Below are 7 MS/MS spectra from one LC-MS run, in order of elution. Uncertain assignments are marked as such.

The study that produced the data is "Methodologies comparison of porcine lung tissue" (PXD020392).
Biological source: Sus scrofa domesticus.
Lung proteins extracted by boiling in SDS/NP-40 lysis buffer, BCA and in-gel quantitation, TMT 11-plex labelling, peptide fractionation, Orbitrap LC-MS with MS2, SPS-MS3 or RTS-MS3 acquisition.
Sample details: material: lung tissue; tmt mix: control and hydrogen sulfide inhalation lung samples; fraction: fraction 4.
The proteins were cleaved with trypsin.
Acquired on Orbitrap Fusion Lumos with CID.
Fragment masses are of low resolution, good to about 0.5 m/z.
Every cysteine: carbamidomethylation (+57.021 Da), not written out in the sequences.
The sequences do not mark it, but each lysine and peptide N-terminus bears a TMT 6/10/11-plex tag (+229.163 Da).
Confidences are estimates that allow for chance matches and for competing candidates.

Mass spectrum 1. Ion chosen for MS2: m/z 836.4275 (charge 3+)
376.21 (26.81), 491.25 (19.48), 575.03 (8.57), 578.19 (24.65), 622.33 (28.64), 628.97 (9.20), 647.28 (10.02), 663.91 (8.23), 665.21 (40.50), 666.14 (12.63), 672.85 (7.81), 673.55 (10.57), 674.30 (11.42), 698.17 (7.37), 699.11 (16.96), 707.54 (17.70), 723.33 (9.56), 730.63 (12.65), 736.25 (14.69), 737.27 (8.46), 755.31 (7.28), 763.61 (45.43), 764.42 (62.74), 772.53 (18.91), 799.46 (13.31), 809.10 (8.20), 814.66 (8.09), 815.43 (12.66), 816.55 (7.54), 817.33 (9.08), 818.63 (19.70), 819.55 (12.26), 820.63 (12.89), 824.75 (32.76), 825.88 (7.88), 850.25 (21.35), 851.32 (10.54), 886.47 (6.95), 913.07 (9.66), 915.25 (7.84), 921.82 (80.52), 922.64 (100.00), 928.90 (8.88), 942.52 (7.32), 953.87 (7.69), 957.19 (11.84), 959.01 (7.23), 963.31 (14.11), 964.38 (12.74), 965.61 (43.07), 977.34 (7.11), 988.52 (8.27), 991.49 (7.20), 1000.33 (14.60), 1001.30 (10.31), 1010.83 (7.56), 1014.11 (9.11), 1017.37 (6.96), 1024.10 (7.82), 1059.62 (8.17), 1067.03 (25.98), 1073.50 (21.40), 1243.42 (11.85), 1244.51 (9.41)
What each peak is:
* 376.21 = y1 +K
* 491.25 = y2 +D
* 578.19 = y3 +S
* 665.21 = y4 +S
* 736.25 = y5 +A
* 850.25 = y6 +N
* 963.31 = y7 +L
* 959.01 = y16 2+
* 915.25 = b6
* 1243.42 = b9 +DNV
* 622.33 = b9 2+
* 672.85 = b10 2+ +T
* 886.47 = b14 2+
* 921.82 = b15 2+ +A
* 965.61 = b16 2+ +S
* 647.28 = y4-H2O
* 663.91 = b10-H2O 2+
* 763.61 = b12-H2O 2+
* 666.14 = y4 13C
* 737.27 = y5 13C
* 851.32 = y6 13C
* 1244.51 = b9 13C
Top candidate: N[+0.9840]MDPLNDNVTSLLNASSDK
Assignment confidence: 0.70
Alternatives: NMDPLN[+0.9840]DNVTSLLNASSDK (0.20); NMDPLNDN[+0.9840]VTSLLNASSDK (0.05)
Measured neutral mass: 2506.261 Da

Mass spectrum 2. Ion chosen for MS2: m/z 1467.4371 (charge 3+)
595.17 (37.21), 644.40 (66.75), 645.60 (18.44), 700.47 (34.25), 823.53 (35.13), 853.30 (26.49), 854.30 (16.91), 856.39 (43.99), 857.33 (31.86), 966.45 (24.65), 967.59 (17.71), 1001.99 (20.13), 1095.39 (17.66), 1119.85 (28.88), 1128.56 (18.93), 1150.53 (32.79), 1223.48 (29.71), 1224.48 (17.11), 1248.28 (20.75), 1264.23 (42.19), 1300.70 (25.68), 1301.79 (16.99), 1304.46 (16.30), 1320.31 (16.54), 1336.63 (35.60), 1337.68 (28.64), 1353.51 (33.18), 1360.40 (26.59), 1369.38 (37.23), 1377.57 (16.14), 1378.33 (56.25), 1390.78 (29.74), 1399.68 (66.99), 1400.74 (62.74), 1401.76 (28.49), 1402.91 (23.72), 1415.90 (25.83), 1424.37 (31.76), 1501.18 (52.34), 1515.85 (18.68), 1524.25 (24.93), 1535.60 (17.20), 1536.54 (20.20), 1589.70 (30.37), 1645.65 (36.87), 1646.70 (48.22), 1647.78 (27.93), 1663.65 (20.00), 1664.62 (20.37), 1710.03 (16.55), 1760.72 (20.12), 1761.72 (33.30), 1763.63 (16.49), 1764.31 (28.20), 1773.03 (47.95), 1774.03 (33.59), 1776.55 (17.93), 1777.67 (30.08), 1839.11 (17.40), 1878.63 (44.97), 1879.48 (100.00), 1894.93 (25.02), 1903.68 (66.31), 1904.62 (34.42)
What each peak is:
* 644.40 = y6
* 856.39 = y8 +PD
* 1300.70 = y10 +SK
* 1399.68 = y11 +V
* 700.47 = y11 2+
* 1645.65 = y13 +MD
* 1760.72 = y14 +D
* 1119.85 = y18 2+
* 1248.28 = y20 2+ +EQ
* 595.17 = b3 +LHD
* 853.30 = b5 +EE
* 966.45 = b6 +I
* 1223.48 = b8 +QE
* 1336.63 = b9 +L
* 1535.60 = b11 +QA
* 1663.65 = b12 +Q
* 1776.55 = b13 +I
* 1150.53 = b17 2+
* 1320.31 = b20 2+ +VQI
* 1377.57 = b21 2+ +D
* 1501.18 = b23 2+ +MD
* 1878.63 = b28 2+
* 1646.70 = b12-NH3
* 854.30 = b5 13C
* 967.59 = b6 13C
* 1224.48 = b8 13C
* 1301.79 = y10 13C
* 1337.68 = b9 13C
* 1400.74 = y11 13C
* 1536.54 = b11 13C
* 1647.78 = b12-NH3 13C
* 1664.62 = b12 13C
Top candidate: LHDEEIQELQAQIQEQHVQIDMDVSKPDLTAALR picked at isotope +1
Assignment confidence: 0.20
Alternatives: LHDEEIQ[+0.9840]ELQAQIQEQHVQIDMDVSKPDLTAALR (0.20); LHDEEIQELQAQIQ[+0.9840]EQHVQIDMDVSKPDLTAALR (0.15); LHDEEIQELQAQ[+0.9840]IQEQHVQIDMDVSKPDLTAALR (0.10)
Measured neutral mass: 4399.289 Da (M+1 peak)

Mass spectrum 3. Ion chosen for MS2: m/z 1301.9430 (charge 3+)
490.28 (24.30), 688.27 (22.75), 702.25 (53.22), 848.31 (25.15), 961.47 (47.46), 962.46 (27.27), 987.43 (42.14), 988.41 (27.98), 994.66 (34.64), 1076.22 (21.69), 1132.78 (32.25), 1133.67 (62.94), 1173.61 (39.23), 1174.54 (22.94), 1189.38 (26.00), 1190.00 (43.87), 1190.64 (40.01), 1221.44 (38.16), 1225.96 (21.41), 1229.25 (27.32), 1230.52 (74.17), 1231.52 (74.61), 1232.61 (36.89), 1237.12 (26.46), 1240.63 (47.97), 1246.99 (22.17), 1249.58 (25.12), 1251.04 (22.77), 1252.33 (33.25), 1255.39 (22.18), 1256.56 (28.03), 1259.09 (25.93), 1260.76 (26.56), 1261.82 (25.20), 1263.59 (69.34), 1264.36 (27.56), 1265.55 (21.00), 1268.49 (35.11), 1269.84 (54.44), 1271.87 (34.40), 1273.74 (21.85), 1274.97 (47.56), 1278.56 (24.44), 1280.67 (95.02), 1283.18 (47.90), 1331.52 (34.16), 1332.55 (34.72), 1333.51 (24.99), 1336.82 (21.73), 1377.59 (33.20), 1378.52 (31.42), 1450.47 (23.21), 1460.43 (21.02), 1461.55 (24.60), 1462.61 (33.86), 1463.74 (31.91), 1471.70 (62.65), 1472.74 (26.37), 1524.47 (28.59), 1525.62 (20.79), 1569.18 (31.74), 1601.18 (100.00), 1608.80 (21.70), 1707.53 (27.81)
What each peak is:
* 688.27 = y5
* 848.31 = y6 +C
* 961.47 = y7 +I
* 1173.61 = y9 +PD
* 1230.52 = y10 +G
* 1377.59 = y11 +F
* 1221.44 = y20 2+
* 1601.18 = y27 2+
* 1707.53 = y29 2+ +PD
* 490.28 = b2 +LF
* 702.25 = b4 +PD
* 987.43 = b7 +GLD
* 1331.52 = b10 +QTD
* 1462.61 = b11 +M
* 994.66 = b16 2+
* 1076.22 = b17 2+ +Y
* 1133.67 = b18 2+ +N[+0.9840]
* 1190.00 = b19 2+ +I
* 1263.59 = b20 2+ +M[+15.9949]
* 1336.82 = b21 2+ +F
* 1471.70 = b24 2+ +GPD
* 962.46 = y7 13C
* 988.41 = b7 13C
* 1174.54 = y9 13C
* 1332.55 = b10 13C
* 1378.52 = y11 13C
* 1463.74 = b11 13C
Top candidate: LFPDGLDQTDMHGDSEYN[+0.9840]IM[+15.9949]FGPDICGPGTK picked at isotope +1
Assignment confidence: 0.65
Alternatives: LFPDGLDQTDMHGDSEYNIM[+15.9949]FGPDICGPGTK picked at isotope +2 (0.20); LFPDGLDQ[+0.9840]TDMHGDSEYNIM[+15.9949]FGPDICGPGTK picked at isotope +1 (0.05)
Measured neutral mass: 3902.807 Da (M+1 peak)

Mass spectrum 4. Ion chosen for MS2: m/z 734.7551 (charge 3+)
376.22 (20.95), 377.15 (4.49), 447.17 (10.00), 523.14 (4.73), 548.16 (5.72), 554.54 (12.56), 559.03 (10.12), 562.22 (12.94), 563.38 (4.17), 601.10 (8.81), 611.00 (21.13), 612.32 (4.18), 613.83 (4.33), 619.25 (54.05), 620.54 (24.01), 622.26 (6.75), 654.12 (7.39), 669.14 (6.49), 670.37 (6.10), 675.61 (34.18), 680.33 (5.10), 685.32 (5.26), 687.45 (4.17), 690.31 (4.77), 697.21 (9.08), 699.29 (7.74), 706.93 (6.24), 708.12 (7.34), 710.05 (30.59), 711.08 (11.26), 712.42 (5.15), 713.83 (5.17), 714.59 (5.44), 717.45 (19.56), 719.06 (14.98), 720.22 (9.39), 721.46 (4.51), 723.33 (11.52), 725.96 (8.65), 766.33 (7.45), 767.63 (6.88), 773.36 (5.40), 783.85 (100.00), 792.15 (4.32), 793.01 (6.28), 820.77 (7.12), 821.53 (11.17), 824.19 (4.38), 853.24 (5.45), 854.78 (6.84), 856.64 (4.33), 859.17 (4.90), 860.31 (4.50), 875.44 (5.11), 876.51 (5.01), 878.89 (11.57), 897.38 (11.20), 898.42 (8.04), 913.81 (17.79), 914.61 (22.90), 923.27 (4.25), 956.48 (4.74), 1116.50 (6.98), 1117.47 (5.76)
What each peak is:
* 376.22 = y1 +K
* 447.17 = y2 +A
* 562.22 = y3 +N[+0.9840]
* 619.25 = y4 +G
* 548.16 = y8 2+
* 712.42 = b4
* 897.38 = b6 +AN
* 554.54 = b8 2+ +PI
* 611.00 = b9 2+ +L
* 675.61 = b10 2+ +E
* 719.06 = b11 2+ +S
* 878.89 = b14 2+ +FGN[+0.9840]
* 783.85 = b12-H2O 2+
* 710.05 = b11-H2O 2+ or y11 2+
* 377.15 = y1 13C
* 563.38 = y3 13C
* 898.42 = b6 13C
Top candidate: QLLQANPILESFGN[+0.9840]AK
Assignment confidence: 0.98
Alternatives: n/a
Backbone bonds with an ion: 10 of 15 | Measured neutral mass: 2201.243 Da

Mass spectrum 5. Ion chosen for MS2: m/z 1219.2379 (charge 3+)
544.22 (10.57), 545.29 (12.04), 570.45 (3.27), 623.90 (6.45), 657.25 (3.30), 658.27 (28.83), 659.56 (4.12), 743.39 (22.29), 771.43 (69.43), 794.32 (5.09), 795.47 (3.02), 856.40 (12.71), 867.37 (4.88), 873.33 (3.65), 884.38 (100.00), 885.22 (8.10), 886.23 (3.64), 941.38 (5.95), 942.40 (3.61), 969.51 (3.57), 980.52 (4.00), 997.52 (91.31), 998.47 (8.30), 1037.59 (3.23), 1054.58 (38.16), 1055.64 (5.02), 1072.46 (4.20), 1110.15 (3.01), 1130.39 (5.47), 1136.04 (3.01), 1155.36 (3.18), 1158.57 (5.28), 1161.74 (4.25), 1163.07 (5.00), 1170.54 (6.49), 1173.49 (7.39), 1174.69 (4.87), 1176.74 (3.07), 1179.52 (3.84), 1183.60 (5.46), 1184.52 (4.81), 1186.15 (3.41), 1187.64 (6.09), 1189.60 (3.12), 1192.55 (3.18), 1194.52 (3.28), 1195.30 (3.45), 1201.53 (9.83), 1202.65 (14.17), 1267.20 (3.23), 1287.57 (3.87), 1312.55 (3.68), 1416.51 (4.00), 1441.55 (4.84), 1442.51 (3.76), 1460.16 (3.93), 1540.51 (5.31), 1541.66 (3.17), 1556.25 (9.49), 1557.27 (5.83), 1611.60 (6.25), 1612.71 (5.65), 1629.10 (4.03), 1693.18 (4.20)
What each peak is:
* 657.25 = y6
* 794.32 = y7 +H
* 941.38 = y8 +F
* 1054.58 = y9 +L
* 1183.60 = y10 +E
* 1312.55 = y11 +E
* 1441.55 = y12 +E
* 1611.60 = y14 +AV
* 856.40 = y15 2+ +V
* 1556.25 = y27 2+
* 545.29 = b3 +TTI
* 771.43 = b5 +PE
* 1158.57 = b8 +EEE
* 1287.57 = b9 +E
* 1416.51 = b10 +E
* 743.39 = a5
* 795.47 = y7 13C
* 942.40 = y8 13C
* 1055.64 = y9 13C
* 1184.52 = y10 13C
* 1442.51 = y12 13C
Top candidate: TTIPEEEEEEEEAAEVAVEEELFHQQ[+0.9840]GAPR
Assignment confidence: 0.55
Alternatives: TTIPEEEEEEEEAAEVAVEEELFHQ[+0.9840]QGAPR (0.45)
Measured neutral mass: 3654.692 Da

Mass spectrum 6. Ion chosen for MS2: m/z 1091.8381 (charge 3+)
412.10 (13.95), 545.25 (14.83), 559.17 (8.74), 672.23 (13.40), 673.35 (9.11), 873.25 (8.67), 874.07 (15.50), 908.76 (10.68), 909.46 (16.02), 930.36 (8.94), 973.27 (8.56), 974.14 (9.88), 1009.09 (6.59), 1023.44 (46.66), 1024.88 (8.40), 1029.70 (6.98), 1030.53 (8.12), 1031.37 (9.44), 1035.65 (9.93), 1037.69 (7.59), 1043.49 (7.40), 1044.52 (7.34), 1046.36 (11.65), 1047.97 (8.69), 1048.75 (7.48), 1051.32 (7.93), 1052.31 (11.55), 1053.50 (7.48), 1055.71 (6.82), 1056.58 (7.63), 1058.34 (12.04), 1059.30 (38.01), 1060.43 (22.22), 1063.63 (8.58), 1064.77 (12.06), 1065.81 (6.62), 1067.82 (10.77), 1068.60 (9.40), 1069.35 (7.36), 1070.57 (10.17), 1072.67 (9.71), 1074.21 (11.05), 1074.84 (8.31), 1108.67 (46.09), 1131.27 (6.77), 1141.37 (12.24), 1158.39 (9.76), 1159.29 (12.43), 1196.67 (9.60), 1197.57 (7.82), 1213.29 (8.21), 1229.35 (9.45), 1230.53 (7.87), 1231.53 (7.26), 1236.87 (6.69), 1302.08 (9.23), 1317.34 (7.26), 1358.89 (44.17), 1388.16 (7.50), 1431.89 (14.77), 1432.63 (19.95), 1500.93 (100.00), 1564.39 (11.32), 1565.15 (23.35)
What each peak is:
* 412.10 = y3 +HQQ
* 559.17 = y4 +F
* 672.23 = y5 +L
* 930.36 = y7 +EE
* 1059.30 = y8 +E
* 1229.35 = y10 +AV
* 545.25 = b3 +TTI
* 873.25 = b13 2+
* 908.76 = b14 2+ +A
* 973.27 = b15 2+ +E
* 1023.44 = b16 2+ +V
* 1236.87 = b20 2+
* 1302.08 = b21 2+ +E
* 1431.89 = b23 2+ +LF
* 1564.39 = b25 2+ +HQ
* 1058.34 = y18 2+ or b17 2+
* 1141.37 = y9-NH3 or b8-NH3
* 1158.39 = y9 or b8
* 1060.43 = y8 13C
* 1230.53 = y10 13C
Top candidate: TTIPEEEEEEEEAAEVAVEEELFHQQ
Assignment confidence: 0.90
Alternatives: n/a
Backbone bonds with an ion: 12 of 25 | Measured neutral mass: 3272.492 Da

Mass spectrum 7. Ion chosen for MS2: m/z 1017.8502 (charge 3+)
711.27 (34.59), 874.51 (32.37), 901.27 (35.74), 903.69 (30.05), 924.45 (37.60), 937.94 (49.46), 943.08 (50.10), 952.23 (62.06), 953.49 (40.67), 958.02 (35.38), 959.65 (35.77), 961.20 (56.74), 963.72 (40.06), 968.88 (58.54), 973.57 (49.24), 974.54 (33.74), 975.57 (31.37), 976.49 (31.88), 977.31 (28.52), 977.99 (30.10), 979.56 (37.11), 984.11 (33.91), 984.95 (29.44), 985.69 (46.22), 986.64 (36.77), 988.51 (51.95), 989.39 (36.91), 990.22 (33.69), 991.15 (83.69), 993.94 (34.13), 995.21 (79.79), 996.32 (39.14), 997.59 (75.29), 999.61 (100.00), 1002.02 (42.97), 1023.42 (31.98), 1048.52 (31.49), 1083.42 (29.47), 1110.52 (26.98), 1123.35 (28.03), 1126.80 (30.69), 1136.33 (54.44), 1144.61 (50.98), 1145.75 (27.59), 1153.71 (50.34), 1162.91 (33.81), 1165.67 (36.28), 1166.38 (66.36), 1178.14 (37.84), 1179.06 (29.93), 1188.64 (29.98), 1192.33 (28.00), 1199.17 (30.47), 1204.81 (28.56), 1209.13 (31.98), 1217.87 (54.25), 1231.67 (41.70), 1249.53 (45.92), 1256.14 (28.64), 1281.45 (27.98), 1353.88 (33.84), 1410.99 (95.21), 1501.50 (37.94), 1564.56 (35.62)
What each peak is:
* 711.27 = y6
* 952.23 = y8 +IQ
* 1166.38 = y10 +TI
* 1281.45 = y11 +D
* 1501.50 = y13 +GY
* 1136.33 = b8
* 1249.53 = b9 +L
* 993.94 = b16 2+
* 1410.99 = b23 2+
Top candidate: GNFWSSDILSTIGYDTIIQHLNN[+0.9840]GR
Assignment confidence: 0.55
Alternatives: GNFWSSDILSTIGYDTIIQHLN[+0.9840]NGR (0.10)
Measured neutral mass: 3050.529 Da